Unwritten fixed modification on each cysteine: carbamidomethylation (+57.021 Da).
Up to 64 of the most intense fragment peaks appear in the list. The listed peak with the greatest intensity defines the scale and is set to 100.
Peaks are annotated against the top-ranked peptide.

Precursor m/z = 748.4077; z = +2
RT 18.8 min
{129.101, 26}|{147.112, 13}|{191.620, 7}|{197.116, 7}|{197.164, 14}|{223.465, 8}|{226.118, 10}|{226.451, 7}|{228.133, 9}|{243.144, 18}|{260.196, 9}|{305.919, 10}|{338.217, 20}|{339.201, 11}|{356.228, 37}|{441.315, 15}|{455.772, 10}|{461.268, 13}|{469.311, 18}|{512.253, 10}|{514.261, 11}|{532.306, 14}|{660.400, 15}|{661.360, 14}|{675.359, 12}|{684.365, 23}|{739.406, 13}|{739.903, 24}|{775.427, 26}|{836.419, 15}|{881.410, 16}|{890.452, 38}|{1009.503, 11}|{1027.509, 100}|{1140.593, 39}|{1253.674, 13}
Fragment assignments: y1 +K at 147.112; y2 +L at 260.196; y4 +SN at 461.268; y5 +A at 532.306; y6 +K at 660.400; y7 +N(deam) at 775.427; y8 +D at 890.452; y9 +H at 1027.509; y9++ at 514.261; y10 +I at 1140.593; y11 +I at 1253.674; y12++ +N at 684.365; b2 +KN at 243.144; b3 +I at 356.228; b4 +I at 469.311; b7 +HDN(deam) at 836.419; b12++ at 675.359; y1-H2O at 129.101; y9-H2O at 1009.503; b2-NH3 at 226.118; b3-H2O at 338.217; b3-NH3 at 339.201; a4 at 441.315; p-H2O++ at 739.406; p-NH3++ at 739.903; int. NI at 228.133
Top hit: KNIIHDN(deam)KASNLK, 0.99
PTMs: deamidation on N7 | Elemental formula: C64H110N20O21 | Theoretical neutral mass: 1494.8154 Da | Mass error: -9.8 ppm | Species: Flavobacterium johnsoniae | Residues whose order the peaks leave open: S10-N11

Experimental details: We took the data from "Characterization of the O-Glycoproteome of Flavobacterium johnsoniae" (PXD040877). Sample from Flavobacterium johnsoniae UW101. Conditions of this sample: strain: UW101; material: soluble fraction; extract: SDS-PAGE gel bands, trypsin digest. Enzyme: trypsin. The peptides were measured on Orbitrap Fusion Lumos.